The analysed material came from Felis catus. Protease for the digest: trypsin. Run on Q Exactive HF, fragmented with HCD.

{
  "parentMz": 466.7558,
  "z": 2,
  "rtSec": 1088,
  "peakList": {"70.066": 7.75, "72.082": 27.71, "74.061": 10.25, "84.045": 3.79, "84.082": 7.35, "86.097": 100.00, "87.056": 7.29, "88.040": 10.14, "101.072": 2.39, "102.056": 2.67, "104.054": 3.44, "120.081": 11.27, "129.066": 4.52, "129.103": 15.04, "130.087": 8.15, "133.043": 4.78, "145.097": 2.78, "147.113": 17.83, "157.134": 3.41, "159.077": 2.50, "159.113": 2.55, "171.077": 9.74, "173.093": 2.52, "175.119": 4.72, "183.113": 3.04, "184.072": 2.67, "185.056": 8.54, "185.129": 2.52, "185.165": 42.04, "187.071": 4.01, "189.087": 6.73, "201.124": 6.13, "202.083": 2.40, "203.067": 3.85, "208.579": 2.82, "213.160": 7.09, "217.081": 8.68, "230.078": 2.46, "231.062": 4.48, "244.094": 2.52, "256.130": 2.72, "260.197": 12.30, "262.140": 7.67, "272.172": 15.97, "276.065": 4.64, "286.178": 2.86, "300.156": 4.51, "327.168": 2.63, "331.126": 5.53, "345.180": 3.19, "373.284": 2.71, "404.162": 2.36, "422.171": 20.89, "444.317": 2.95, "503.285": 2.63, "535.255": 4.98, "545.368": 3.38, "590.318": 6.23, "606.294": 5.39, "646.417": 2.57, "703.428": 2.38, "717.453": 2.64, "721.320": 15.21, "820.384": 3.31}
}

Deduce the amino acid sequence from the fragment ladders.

Neutral mass 931.497 Da (precursor m/z 466.7558, 2+).

Reading the y ions from the C-terminus, with water plus a proton (19.018) as the start:
y1 147.113: +128.095 = K
y2 260.197: +113.084 = L/I
y3 373.284: +113.087 = L/I
y4 444.317: +71.033 = A
y5 545.368: +101.051 = T
y6 646.417: +101.049 = T
y7 703.428: +57.011 = G
From the last y ion up to MH+: 229.08 = possibly D + N (order not shown)

That gives <229.08>GTTALLK; these steps do not settle the rest. I and L are not distinguished.

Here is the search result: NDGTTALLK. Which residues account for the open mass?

- ND: calculated 229.070, observed 229.08
Peptide mass: 931.497 Da (calculated).

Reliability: firm
Interpreted peaks: imm T = 74.06 | imm K-NH3 = 84.08 | imm L/I = 86.10 | a1+ = 87.06 | imm D = 88.04 | y1-H2O+ = 129.10 | y1-NH3+ = 130.09 | y1+ = 147.11 | a2+ = 202.08 | b2+ = 230.08 | y2+ = 260.20 | int(TAL) = 286.18 | y3+ = 373.28 | y4+ = 444.32 | y5+ = 545.37 | y6+ = 646.42 | y7+ = 703.43